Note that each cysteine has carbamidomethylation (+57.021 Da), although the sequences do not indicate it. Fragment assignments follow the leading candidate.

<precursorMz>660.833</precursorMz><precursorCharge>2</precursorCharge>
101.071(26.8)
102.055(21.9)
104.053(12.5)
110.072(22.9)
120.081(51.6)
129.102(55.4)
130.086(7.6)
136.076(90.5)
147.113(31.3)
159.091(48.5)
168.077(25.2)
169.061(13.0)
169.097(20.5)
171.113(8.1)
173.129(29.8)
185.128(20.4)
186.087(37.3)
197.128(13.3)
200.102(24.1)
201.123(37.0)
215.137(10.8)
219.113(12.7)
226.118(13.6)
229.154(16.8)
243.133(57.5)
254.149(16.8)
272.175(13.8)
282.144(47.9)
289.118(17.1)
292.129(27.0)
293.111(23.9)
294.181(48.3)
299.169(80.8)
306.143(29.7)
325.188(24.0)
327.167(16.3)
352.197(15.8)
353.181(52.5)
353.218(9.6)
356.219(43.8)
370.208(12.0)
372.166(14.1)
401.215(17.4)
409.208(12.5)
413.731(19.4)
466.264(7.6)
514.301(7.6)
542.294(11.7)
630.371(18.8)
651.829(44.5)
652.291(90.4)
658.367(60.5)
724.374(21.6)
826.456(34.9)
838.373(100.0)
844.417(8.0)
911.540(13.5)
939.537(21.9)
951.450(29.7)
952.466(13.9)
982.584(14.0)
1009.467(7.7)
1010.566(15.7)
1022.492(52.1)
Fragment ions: [(101.071, "a(1)"), (102.055, "imm E"), (120.081, "imm F"), (129.102, "y(1)-H2O"), (130.086, "y(1)-NH3"), (147.113, "y(1)"), (159.091, "imm W"), (168.077, "b(2)-H2O"), (169.061, "b(2)-NH3"), (171.113, "int(GI)"), (185.128, "int(IA)"), (186.087, "b(2)"), (282.144, "b(3)-NH3"), (294.181, "y(2)"), (299.169, "b(3)"), (352.197, "b(4)-H2O"), (353.181, "b(4)-NH3"), (370.208, "b(4)"), (409.208, "y(3)"), (466.264, "b(5)-NH3"), (651.829, "p-H2O++"), (652.291, "y(6)"), (838.373, "y(7)"), (951.450, "y(8)"), (1009.467, "b(10)-H2O"), (1022.492, "y(9)")]
Suggested sequence: QGIALWGGEDFK
Reliability: very high
Alternatives: none in contention
Modified residues: none
Chemical formula: C61H89N15O18
Calculated monoisotopic mass: 1319.6510 Da
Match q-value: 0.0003
Protein: RRM domain-containing protein (NEMVEDRAFT_v1g113484, A7SCN6)
Position in protein: 189-200
Taxon: Nematostella vectensis
Order taken from the database: Q1-G2, G7-E9

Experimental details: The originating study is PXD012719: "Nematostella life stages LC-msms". The sample material stems from Nematostella vectensis. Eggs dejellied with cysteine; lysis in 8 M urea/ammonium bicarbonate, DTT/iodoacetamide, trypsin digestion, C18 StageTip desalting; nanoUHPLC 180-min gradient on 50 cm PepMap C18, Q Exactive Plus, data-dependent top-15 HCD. The proteins were cleaved with trypsin. Fragment m/z values are singly charged equivalents where a charge could be assigned, and as recorded otherwise.